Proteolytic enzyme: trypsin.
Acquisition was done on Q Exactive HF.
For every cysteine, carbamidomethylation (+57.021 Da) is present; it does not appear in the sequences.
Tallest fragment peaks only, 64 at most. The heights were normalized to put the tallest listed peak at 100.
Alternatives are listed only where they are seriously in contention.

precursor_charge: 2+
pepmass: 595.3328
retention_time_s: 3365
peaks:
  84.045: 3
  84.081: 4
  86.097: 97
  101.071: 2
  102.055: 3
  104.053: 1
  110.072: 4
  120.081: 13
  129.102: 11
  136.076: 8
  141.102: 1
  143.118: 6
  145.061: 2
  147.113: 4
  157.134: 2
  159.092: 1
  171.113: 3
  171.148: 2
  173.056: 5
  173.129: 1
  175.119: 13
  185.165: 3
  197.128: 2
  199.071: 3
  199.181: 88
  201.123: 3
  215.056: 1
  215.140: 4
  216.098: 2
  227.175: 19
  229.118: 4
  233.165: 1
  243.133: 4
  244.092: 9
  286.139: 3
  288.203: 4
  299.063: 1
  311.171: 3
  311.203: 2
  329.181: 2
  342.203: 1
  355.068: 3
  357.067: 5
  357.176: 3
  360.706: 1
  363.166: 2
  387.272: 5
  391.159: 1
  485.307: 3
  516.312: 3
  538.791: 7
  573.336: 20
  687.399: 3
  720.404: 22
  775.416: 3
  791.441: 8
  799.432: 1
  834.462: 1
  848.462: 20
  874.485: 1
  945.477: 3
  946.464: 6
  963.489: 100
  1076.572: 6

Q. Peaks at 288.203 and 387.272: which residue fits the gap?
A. Difference 99.069, in line with valine (V) (residue mass 99.068).

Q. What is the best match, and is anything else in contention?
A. LLDGAFGEVLR 0.99

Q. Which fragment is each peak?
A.
m/z 84.045: Imm-E-H2O
m/z 86.097: Imm-L/I
m/z 102.055: Imm-E
m/z 120.081: Imm-F
m/z 145.061: internal DG-CO
m/z 173.056: internal DG
m/z 175.119: y1
m/z 199.181: a2
m/z 201.123: internal LD-CO
m/z 227.175: b2
m/z 229.118: internal LD
m/z 244.092: internal DGA
m/z 286.139: internal LDG
m/z 288.203: y2
m/z 342.203: b3
m/z 357.176: internal LDGA
m/z 360.706: y6 2+
m/z 387.272: y3
m/z 391.159: internal DGAF
m/z 516.312: y4
m/z 538.791: y10 2+
m/z 573.336: y5
m/z 720.404: y6
m/z 791.441: y7
m/z 848.462: y8
m/z 945.477: y9-H2O
m/z 946.464: y9-NH3
m/z 963.489: y9
m/z 1076.572: y10